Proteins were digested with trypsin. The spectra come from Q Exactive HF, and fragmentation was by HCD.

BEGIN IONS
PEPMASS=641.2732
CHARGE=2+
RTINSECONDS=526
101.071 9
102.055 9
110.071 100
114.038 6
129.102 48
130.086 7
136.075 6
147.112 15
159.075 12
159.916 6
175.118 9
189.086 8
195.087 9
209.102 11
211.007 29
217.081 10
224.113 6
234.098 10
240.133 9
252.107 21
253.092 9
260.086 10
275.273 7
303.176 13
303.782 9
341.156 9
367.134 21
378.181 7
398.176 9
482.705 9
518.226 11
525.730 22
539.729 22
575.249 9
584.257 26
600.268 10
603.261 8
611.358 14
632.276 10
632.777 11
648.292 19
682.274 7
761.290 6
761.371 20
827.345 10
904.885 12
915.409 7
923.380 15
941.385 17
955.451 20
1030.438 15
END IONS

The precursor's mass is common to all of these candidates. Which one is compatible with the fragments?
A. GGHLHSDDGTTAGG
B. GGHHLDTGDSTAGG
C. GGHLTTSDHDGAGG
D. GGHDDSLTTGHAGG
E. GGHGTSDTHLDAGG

Answer: D
Matched b and y ion counts: 5 for A, 5 for B, 5 for C, 12 for D and 5 for E.

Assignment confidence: almost certain, 99%
Identified fragments: {"H immonium": 110.071, "y(12)²⁺": 584.257, "b(11)²⁺": 539.729, "b(4)": 367.134, "b(3)": 252.107, "b(10)": 941.385, "y(11)": 1030.438, "b(10)-H2O": 923.380, "internal TG": 159.075, "p-H2O²⁺ isotope": 632.777, "internal HA": 209.102, "y(7)": 600.268, "b(3)-H2O": 234.098, "p-H2O²⁺": 632.276, "b(12)²⁺": 575.249, "y(4)": 341.156, "internal HD": 253.092, "internal GH": 195.087, "y(5)": 398.176, "y(10)": 915.409, "b(7)": 682.274, "a(3)": 224.113}